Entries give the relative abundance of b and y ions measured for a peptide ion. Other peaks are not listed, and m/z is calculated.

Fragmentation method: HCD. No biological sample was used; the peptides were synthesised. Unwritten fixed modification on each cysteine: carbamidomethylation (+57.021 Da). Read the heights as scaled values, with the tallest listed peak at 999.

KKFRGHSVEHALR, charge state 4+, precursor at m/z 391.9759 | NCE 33
  129.102,370 = b2++
  175.119,410 = y1
  248.653,509 = y4++
  288.203,300 = y2
  313.174,80 = y5++
  314.187,50 = b8+++
  357.202,140 = b9+++
  359.240,999 = y3
  362.709,40 = y6++
  377.727,40 = b6++
  387.879,90 = y10+++
  402.888,30 = b10+++
  406.225,110 = y7++
  421.243,90 = b7++
  436.902,390 = y11+++
  470.777,90 = b8++
  474.754,30 = y8++
  479.600,789 = y12+++
  496.299,589 = y4
  503.265,30 = y9++
  535.299,180 = b9++
  581.315,50 = y10++
  625.342,430 = y5
  654.850,110 = y11++
  724.410,100 = y6
  811.442,90 = y7

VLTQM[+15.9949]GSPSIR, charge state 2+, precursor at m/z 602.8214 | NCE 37
  175.119,220 = y1
  213.160,460 = b2
  280.164,20 = y5++
  288.203,40 = y2
  314.207,60 = b3
  375.235,40 = y3
  382.192,20 = y7++
  446.221,50 = y8++
  472.288,689 = y4
  496.745,20 = y9++
  559.320,150 = y5
  616.341,999 = y6
  763.377,569 = y7
  891.435,140 = y8
  992.483,210 = y9
  1105.567,20 = y10

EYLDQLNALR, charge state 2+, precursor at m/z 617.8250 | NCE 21
  175.119,310 = y1
  288.203,290 = y2
  293.113,559 = b2
  359.240,370 = y3
  406.197,250 = b3
  415.230,80 = y7++
  471.772,500 = y8++
  473.283,839 = y4
  521.224,140 = b4
  553.304,190 = y9++
  586.367,689 = y5
  649.283,120 = b5
  714.426,450 = y6
  762.367,190 = b6
  829.453,999 = y7
  942.537,729 = y8

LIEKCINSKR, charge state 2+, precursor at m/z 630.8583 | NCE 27
  175.119,170 = y1
  227.175,390 = b2
  356.218,140 = b3
  453.253,260 = y7++
  504.289,110 = y4
  517.774,999 = y8++
  574.316,370 = y9++
  617.373,280 = y5
  777.404,599 = y6
  905.499,340 = y7
  1034.541,450 = y8
  1086.598,130 = b9

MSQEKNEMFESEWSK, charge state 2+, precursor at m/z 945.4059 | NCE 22
  234.145,537 = y2
  420.224,518 = y3
  476.181,481 = b4
  604.276,370 = b5
  636.299,721 = y5
  718.319,259 = b6
  735.797,166 = b12++
  765.341,278 = y6
  772.340,148 = y12++
  828.837,185 = b13++
  836.370,426 = y13++
  847.361,351 = b7
  872.353,259 = b14++
  879.886,333 = y14++
  912.410,481 = y7
  978.402,314 = b8
  1043.450,462 = y8
  1125.470,240 = b9
  1172.493,259 = y9
  1254.513,389 = b10
  1286.536,999 = y10
  1414.631,444 = y11
  1470.588,278 = b12
  1656.667,204 = b13

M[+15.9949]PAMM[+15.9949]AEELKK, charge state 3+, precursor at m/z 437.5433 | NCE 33
  147.113,999 = y1
  194.650,130 = y3++
  245.095,360 = b2
  259.171,70 = y4++
  275.208,709 = y2
  316.133,350 = b3
  323.692,50 = y5++
  359.211,210 = y6++
  388.292,529 = y3
  432.728,250 = y7++
  447.173,909 = b4
  498.249,210 = y8++
  517.334,789 = y4
  533.767,90 = y9++
  582.294,260 = y10++
  594.208,250 = b5
  646.377,519 = y5
  665.246,160 = b6
  717.414,430 = y6
  794.288,20 = b7
  864.450,130 = y7
  995.490,60 = y8
  1066.527,30 = y9

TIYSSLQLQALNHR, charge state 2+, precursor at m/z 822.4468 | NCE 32
  175.119,330 = y1
  215.139,899 = b2
  312.178,280 = y2
  378.202,230 = b3
  426.221,420 = y3
  465.234,80 = b4
  490.275,50 = y8++
  539.305,330 = y4
  546.817,80 = y9++
  552.266,40 = b5
  590.333,120 = y10++
  610.342,649 = y5
  633.849,220 = y11++
  665.350,60 = b6
  715.381,589 = y12++
  738.401,919 = y6
  771.923,30 = y13++
  793.409,60 = b7
  851.485,969 = y7
  906.493,60 = b8
  979.543,999 = y8
  1034.552,20 = b9
  1092.627,460 = y9
  1105.589,20 = b10
  1179.659,480 = y10
  1266.691,659 = y11
  1429.755,589 = y12
  1469.775,10 = b13

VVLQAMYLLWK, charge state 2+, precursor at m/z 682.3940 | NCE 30
  147.113,110 = y1
  199.144,899 = b2
  312.228,120 = b3
  333.192,280 = y2
  440.287,40 = b4
  446.276,190 = y3
  511.324,50 = b5
  526.784,60 = y8++
  559.360,140 = y4
  583.326,50 = y9++
  722.424,210 = y5
  805.428,20 = b7
  853.464,340 = y6
  918.512,20 = b8
  924.501,999 = y7
  1052.560,470 = y8
  1165.644,659 = y9
  1264.712,40 = y10

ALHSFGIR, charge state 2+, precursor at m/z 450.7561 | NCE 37
  175.119,330 = y1
  185.128,30 = b2
  288.203,20 = y2
  322.187,100 = b3
  345.224,90 = y3
  358.696,230 = y6++
  492.293,280 = y4
  579.325,999 = y5
  613.309,10 = b6
  716.384,270 = y6
  829.468,10 = y7

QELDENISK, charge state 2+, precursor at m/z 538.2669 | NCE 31
  147.113,246 = y1
  234.145,704 = y2
  258.108,180 = b2
  347.229,131 = y3
  371.193,33 = b3
  409.716,98 = y7++
  461.272,246 = y4
  590.314,410 = y5
  705.341,999 = y6
  818.425,655 = y7
  947.468,98 = y8

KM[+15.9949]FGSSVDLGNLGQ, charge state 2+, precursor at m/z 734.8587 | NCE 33
  147.076,949 = y1
  204.098,999 = y2
  276.138,120 = b2
  317.182,270 = y3
  423.206,60 = b3
  431.225,40 = y4
  434.697,100 = b8++
  480.228,30 = b4
  488.246,70 = y5
  491.239,50 = b9++
  519.750,70 = b10++
  567.260,70 = b5
  576.771,60 = b11++
  601.330,90 = y6
  633.313,160 = b12++
  654.292,60 = b6
  753.360,170 = b7
  868.387,380 = b8
  981.471,120 = b9
  1038.492,130 = b10
  1152.535,280 = b11
  1265.620,60 = b12
  1322.641,20 = b13

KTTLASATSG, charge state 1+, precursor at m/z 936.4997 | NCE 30
  230.150,130 = b2
  444.282,410 = b4
  515.319,769 = b5
  602.351,460 = b6
  606.309,70 = y7
  673.388,999 = b7
  774.436,849 = b8
  808.405,80 = y9
  861.468,370 = b9

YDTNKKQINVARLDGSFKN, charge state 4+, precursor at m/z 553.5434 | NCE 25
  133.061,20 = y1
  279.098,20 = b2
  553.801,999 = y10++
  610.823,20 = y11++
  611.343,20 = y16+++
  645.025,40 = y17+++
  683.368,30 = y18+++
  693.704,20 = b18+++